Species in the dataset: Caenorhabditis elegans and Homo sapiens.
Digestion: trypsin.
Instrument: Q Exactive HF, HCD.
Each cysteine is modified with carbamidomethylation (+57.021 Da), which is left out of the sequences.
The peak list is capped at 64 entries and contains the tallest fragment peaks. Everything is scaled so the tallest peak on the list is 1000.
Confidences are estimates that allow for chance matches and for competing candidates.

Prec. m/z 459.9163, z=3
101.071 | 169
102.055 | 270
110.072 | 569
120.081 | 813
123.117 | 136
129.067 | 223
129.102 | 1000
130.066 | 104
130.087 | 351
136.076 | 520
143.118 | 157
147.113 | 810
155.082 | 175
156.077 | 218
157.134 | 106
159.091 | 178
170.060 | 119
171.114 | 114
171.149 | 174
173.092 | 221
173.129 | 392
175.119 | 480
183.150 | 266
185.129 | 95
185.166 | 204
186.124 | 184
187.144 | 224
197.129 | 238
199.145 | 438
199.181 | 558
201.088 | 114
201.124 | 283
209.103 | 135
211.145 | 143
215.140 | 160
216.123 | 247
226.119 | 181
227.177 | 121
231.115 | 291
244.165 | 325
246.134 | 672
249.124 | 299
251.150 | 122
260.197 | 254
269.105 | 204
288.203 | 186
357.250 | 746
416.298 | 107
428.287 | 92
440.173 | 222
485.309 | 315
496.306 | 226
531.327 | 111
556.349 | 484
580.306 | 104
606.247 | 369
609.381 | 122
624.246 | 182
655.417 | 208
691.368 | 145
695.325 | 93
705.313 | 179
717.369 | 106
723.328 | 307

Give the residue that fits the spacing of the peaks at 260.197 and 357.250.
A residue mass of 97.053, that of proline (P), matches the observed gap of 97.053.

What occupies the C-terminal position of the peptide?
The residue is lysine (K).

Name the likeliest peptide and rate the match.
MHGGGPSVVAGAPLK
Reliability: 99%

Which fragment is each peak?
147.11 = y1 +K; 260.20 = y2 +L; 357.25 = y3 +P; 428.29 = y4 +A; 485.31 = y5 +G; 556.35 = y6 +A; 655.42 = y7 +V; 269.11 = b2 +MH; 440.17 = b5 +GGG; 723.33 = b8 +PSV; 129.10 = y1-H2O; 130.09 = y1-NH3; 606.25 = b7-H2O; 705.31 = b8-H2O; 226.12 = int(GAP); 110.07 = imm. H

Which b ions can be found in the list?
b2, b5 and b8.

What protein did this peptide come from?
formate--tetrahydrofolate ligase (CELE_K07E3.4, Q21284, Caenorhabditis elegans), residues 409 to 423.